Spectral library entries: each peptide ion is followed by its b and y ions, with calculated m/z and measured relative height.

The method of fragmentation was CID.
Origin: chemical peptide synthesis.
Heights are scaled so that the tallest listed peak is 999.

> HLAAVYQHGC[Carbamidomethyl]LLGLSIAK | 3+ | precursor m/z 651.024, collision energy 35
218.150 20 y2
251.150 160 b2
322.187 20 b3
393.224 20 b4
418.266 40 y4
460.741 50 b8^2
489.251 40 b9^2
492.293 50 b5
531.350 10 y5
569.267 60 b10^2
584.829 110 y11^2
588.372 70 y6
625.809 70 b11^2
682.351 60 b12^2
701.456 50 y7
710.861 50 b13^2
730.390 70 y13^2
767.403 60 b14^2
779.924 30 y14^2
783.415 80 b7
810.919 50 b15^2
814.540 30 y8
815.443 180 y15^2
850.961 999 y16^2
902.980 40 b17^2
907.503 260 y17^2
974.570 40 y9
1031.592 130 y10
1168.651 40 y11

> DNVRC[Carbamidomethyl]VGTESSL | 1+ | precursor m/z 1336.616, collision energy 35
485.247 20 b4
645.277 20 b5
744.346 10 b6
801.367 20 b7
902.415 20 b8
1008.478 20 y9
1031.458 220 b9
1107.546 60 y10
1118.490 20 b10
1205.521 50 b11
1221.589 999 y11

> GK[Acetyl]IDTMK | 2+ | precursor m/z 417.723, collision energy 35
147.113 30 y1
228.134 410 b2
228.626 20 b4^2
278.153 20 y2
341.218 130 b3
379.201 70 y3
389.212 50 y6^2
456.245 30 b4
494.228 280 y4
557.293 10 b5
607.312 999 y5
688.333 40 b6

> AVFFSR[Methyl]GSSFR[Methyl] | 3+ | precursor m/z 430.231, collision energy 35
171.113 80 b2
318.181 20 b3
361.703 20 b6^2
412.722 30 y7^2
486.257 80 y8^2
550.780 40 b10^2
559.791 999 y9^2
567.289 10 y5

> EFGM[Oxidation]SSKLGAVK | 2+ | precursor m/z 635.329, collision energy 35
246.181 120 y2
317.218 40 y3
374.240 320 y4
468.763 120 y9^2
487.324 280 y5
497.273 999 y10^2
562.276 80 b11^2
568.207 80 b5
570.808 639 y11^2
615.419 280 y6
702.451 360 y7
783.334 80 b7
789.483 679 y8
896.418 120 b8
936.518 160 y9
993.540 320 y10
1024.477 160 b10
1123.545 240 b11

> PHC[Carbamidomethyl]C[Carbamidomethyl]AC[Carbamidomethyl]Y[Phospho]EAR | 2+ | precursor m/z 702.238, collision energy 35
235.119 400 b2
246.156 100 y2
375.199 30 y3
395.150 100 b3
505.167 30 y7^2
555.180 60 b4
579.664 20 b8^2
585.182 70 y8^2
615.182 110 b9^2
618.228 70 y4
626.217 70 b5
653.712 999 y9^2
778.259 90 y5
786.248 30 b6
849.296 170 y6
1009.327 160 y7
1029.278 10 b7
1158.320 170 b8
1169.357 400 y8
1229.357 40 b9
1306.416 50 y9

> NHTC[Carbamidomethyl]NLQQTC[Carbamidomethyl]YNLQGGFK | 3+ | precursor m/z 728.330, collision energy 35
252.109 68 b2
257.097 23 b4^2
294.181 91 y2
314.119 45 b5^2
351.203 136 y3
353.157 45 b3
370.661 227 b6^2
408.224 863 y4
434.690 136 b7^2
463.740 91 y8^2
498.719 545 b8^2
513.187 45 b4
536.283 590 y5
543.755 182 y9^2
549.243 908 b9^2
594.279 568 y10^2
627.230 272 b5
629.259 999 b10^2
649.367 704 y6
658.309 818 y11^2
710.790 908 b11^2
722.338 91 y12^2
740.314 340 b6
763.410 681 y7
767.812 477 b12^2
778.880 45 y13^2
824.354 885 b13^2
835.901 45 y14^2
868.373 477 b7
888.383 818 b14^2
916.894 250 b15^2
926.473 840 y8
945.404 45 b16^2
966.441 45 y16^2
996.432 340 b8
1018.939 795 b17^2
1034.970 45 y17^2
1086.504 500 y9
1097.479 91 b9
1187.551 272 y10
1257.510 45 b10
1315.610 114 y11

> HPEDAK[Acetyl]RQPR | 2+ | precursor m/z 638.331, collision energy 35
235.119 230 b2
272.172 110 y2
364.162 110 b3
399.241 260 y6^2
400.230 90 y3
456.754 919 y7^2
479.188 579 b4
502.749 60 b8^2
521.275 589 y8^2
550.226 100 b5
551.275 100 b9^2
556.331 20 y4
569.802 829 y9^2
726.437 40 y5
797.474 999 y6
876.432 170 b7
912.501 310 y7
1004.491 100 b8
1041.544 220 y8
1101.544 160 b9

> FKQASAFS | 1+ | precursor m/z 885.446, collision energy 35
276.171 20 b2
404.229 60 b3
475.266 60 b4
562.298 90 b5
610.283 80 y6
633.336 440 b6
738.378 20 y7
780.404 999 b7

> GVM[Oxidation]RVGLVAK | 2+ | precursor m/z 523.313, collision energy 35
147.113 20 y1
157.097 20 b2
218.150 539 y2
304.133 30 b3
317.218 170 y3
365.207 60 b7^2
371.750 30 y7^2
414.742 100 b8^2
430.302 80 y4
445.268 330 y8^2
450.260 90 b9^2
460.234 130 b4
487.324 210 y5
494.802 150 y9^2
559.302 130 b5
586.392 120 y6
616.324 80 b6
729.408 420 b7
742.493 80 y7
828.476 999 b8
889.529 70 y8
899.513 939 b9

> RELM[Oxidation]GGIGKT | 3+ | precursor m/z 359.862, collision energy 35
120.066 50 y1
200.121 20 b3^2
209.637 90 y4^2
238.147 70 y5^2
248.160 20 y2
266.658 240 y6^2
273.639 999 b4^2
286.151 60 b2
302.150 240 b5^2
305.182 789 y3
330.660 729 b6^2
340.176 160 y7^2
387.202 679 b7^2
396.718 40 y8^2
399.235 390 b3
415.713 30 b8^2
418.266 490 y4
475.287 150 y5
479.761 240 b9^2
532.309 849 y6
546.270 190 b4
603.292 70 b5
660.313 270 b6
773.397 20 b7
830.419 10 b8

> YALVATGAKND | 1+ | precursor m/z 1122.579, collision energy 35
447.220 40 y4
504.241 210 y5
518.297 80 b5
605.289 519 y6
619.345 80 b6
676.366 669 b7
747.404 400 b8
775.394 210 y8
875.499 140 b9
888.479 260 y9
959.516 20 y10
989.541 999 b10